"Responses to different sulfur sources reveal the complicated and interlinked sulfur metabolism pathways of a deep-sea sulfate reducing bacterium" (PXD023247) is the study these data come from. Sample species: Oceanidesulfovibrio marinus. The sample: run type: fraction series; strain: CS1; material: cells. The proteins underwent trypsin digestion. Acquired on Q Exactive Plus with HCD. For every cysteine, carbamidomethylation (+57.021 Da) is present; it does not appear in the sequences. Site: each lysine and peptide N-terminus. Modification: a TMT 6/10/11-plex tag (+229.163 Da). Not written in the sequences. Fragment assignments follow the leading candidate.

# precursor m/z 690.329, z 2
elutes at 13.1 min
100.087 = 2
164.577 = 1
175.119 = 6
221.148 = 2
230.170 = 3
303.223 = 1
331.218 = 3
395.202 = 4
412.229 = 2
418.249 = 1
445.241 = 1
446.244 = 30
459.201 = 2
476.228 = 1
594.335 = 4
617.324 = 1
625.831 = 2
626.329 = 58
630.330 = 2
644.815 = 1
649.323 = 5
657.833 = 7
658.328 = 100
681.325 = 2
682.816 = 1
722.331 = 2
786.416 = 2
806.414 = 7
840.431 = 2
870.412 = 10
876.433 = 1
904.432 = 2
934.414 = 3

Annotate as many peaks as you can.
175.119 = y1, 476.228 = y4, 722.331 = y6, 934.414 = y8, 331.218 = b1, 446.244 = b2, 658.328 = b4, 904.432 = b6, 412.229 = y4-CH4SO, 459.201 = y4-NH3, 870.412 = y8-CH4SO, 840.431 = b6-CH4SO, 303.223 = a1, 418.249 = a2, 630.330 = a4, 876.433 = a6, 681.325 = precursor-H2O 2+, 230.170 = whole tag

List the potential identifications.
TDPDM[+15.9949]VPGM[+15.9949]R
How sure: 95%

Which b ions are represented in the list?
b1, b2, b4 and b6.